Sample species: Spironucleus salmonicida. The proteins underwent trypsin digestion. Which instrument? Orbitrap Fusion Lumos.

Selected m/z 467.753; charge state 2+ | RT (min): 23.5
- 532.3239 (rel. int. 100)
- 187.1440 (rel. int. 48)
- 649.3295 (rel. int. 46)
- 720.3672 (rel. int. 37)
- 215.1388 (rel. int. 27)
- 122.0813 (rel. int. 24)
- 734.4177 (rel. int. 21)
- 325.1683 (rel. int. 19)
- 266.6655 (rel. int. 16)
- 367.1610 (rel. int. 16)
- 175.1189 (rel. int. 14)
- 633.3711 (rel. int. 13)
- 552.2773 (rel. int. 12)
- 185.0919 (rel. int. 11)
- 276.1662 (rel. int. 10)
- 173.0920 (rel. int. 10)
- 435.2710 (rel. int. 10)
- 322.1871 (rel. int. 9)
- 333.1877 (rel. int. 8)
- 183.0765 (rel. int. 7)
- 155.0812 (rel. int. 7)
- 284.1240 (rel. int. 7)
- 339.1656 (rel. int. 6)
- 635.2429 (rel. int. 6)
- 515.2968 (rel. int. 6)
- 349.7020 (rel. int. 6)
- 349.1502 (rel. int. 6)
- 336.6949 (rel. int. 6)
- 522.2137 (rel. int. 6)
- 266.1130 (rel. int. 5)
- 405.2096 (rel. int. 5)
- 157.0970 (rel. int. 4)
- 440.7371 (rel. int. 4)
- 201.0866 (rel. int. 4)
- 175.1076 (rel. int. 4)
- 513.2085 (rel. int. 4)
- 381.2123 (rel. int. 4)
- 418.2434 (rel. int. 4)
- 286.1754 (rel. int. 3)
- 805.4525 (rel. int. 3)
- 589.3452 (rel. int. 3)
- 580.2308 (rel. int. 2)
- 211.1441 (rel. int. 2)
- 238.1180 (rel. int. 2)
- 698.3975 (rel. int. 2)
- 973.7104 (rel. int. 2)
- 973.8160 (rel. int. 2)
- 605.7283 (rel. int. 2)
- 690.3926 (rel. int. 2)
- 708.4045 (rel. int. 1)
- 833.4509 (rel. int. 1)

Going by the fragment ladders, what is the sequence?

The uncharged mass of the precursor at m/z 467.753 (2+) is 933.491 Da.

With water plus a proton (19.018) as the starting point, the y ladder from the C-terminus reads:
y1 175.1189: +156.1011 = R
y2 276.1662: +101.0473 = T
y3 405.2096: +129.0434 = E
y4 552.2773: +147.0677 = F
y5 649.3295: +97.0522 = P
y6 720.3672: +71.0377 = A
y7 833.4509: +113.0837 = L/I
How far from the last y ion to MH+? 101.05 = T

b series (read from the N-terminus; start 1.007, a proton):
b2 215.1388: +214.1315 = a gap (could be L/I + T, in either order)
b3 286.1754: +71.0366 = A

The matched sequence, TLAPFETR, has a theoretical mass of 933.492 Da. The ladders do not distinguish L from I.

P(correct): 0.99
Peaks accounted for:
- 175.12: y1
- 187.14: a2
- 215.14: b2
- 276.17: y2
- 286.18: b3
- 325.17: y5++
- 405.21: y3
- 552.28: y4
- 649.33: y5
- 720.37: y6
- 833.45: y7
Probably co-isolated: EATTPLFR, charge 2, m/z 467.75; its peaks: b2 201.09, y2 322.19, y3 435.27, y4 532.32, y5 633.37, y6 734.42, y7 805.45